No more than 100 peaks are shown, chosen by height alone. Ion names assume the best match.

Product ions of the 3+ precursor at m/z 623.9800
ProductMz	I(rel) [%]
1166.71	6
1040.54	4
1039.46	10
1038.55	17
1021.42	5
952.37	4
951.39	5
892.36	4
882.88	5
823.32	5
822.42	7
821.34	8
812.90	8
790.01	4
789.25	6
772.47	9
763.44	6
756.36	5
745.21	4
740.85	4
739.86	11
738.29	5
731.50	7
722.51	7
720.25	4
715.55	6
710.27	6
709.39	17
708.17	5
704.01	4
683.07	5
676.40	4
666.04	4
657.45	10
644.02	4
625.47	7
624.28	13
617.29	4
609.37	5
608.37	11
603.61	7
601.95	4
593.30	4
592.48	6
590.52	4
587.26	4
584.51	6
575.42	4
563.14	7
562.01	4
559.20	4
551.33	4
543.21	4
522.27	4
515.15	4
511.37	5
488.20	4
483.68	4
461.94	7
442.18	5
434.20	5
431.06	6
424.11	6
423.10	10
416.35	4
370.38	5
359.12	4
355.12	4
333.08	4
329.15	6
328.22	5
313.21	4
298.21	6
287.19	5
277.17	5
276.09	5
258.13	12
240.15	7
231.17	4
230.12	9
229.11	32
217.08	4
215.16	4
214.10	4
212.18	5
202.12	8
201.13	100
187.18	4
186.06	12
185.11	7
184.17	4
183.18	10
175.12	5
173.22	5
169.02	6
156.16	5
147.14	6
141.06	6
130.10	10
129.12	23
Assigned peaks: y1 = 147.14 | y3 = 423.10 | y4 = 551.33 | y5 = 608.37 | y6 = 709.39 | y9 = 1038.55 | y10 = 1166.71 | y11++ = 657.45 | b2 = 229.11 | b3 = 328.22 | b4 = 442.18 | y1-H2O = 129.12 | y2-H2O = 258.13 | a2 = 201.13 | y5 13C = 609.37 | y6 13C = 710.27 | y9 13C = 1039.46
Best candidate: DLVNDM[Oxidation]KSELTGKFEK
ID confidence: near certain, 99%
Chemical formula: C80H132N20O29S; Monoisotopic mass: 1868.9190 Da; Bond coverage: 11 of 15; Protein's organism: Rattus norvegicus; Order not shown by the fragments: D1-L2, S8-L10, F14-E15

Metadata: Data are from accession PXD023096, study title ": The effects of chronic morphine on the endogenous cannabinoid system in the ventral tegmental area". This sample is of Rattus norvegicus origin. Recorded for this sample: strain: Sprague Dawley; material: ventral tegmental area tissue; extract: RIPA lysate, SDS-PAGE in-gel trypsin digest. Data were collected on Orbitrap Fusion Lumos. Fragments were measured at unit resolution, so match them within 0.5 m/z.